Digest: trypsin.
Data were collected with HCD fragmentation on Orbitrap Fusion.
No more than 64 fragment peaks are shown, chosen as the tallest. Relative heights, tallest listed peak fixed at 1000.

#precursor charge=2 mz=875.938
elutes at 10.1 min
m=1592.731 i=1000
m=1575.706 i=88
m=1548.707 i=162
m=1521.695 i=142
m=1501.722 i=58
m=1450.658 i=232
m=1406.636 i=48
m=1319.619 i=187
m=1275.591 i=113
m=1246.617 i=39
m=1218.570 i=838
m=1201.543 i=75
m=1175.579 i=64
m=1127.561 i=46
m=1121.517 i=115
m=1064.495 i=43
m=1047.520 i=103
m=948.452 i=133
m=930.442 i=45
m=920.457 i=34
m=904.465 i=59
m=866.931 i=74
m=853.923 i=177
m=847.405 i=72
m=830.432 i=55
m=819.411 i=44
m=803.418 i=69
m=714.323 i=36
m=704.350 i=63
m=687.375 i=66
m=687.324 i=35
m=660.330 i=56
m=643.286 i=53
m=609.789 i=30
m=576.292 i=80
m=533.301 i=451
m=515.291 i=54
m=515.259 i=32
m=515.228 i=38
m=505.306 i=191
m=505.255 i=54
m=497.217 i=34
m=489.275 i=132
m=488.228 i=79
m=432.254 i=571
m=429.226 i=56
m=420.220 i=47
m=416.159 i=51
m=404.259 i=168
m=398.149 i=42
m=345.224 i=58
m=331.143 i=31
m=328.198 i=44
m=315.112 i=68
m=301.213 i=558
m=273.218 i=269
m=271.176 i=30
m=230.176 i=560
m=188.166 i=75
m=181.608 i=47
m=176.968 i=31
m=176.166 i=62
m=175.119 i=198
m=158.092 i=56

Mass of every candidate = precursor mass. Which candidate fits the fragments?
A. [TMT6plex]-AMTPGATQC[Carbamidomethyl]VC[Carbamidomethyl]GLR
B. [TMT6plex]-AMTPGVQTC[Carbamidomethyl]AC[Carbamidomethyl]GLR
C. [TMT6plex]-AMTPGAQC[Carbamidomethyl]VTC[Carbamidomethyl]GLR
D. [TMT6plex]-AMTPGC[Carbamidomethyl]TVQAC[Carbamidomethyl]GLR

Final answer: D, [TMT6plex]-AMTPGC[Carbamidomethyl]TVQAC[Carbamidomethyl]GLR. Match counts for b and y ions: 15 for A, 17 for B, 15 for C and 20 for D.

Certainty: confident
Matched peaks: 175.119 [y1]; 345.224 [y3]; 505.255 [y4]; 576.292 [y5]; 704.350 [y6]; 803.418 [y7]; 904.465 [y8]; 1064.495 [y9]; 1121.517 [y10]; 1218.570 [y11]; 609.789 [y11^2]; 1319.619 [y12]; 1450.658 [y13]; 687.375 [b5]; 847.405 [b6]; 948.452 [b7]; 1047.520 [b8]; 1175.579 [b9]; 1246.617 [b10]; 1406.636 [b11]; 158.092 [y1-NH3]; 271.176 [y2-NH3]; 328.198 [y3-NH3]; 488.228 [y4-NH3]; 687.324 [y6-NH3]; 1201.543 [y11-NH3]; 930.442 [b7-H2O]; 920.457 [a7]; 866.931 [prec-H2O^2]; 315.112 [int PGC[Carbamidomethyl]]; 331.143 [int C[Carbamidomethyl]GL]; 416.159 [int TPGC[Carbamidomethyl]]; 515.228 [int PGC[Carbamidomethyl]TV]; 643.286 [int PGC[Carbamidomethyl]TVQ]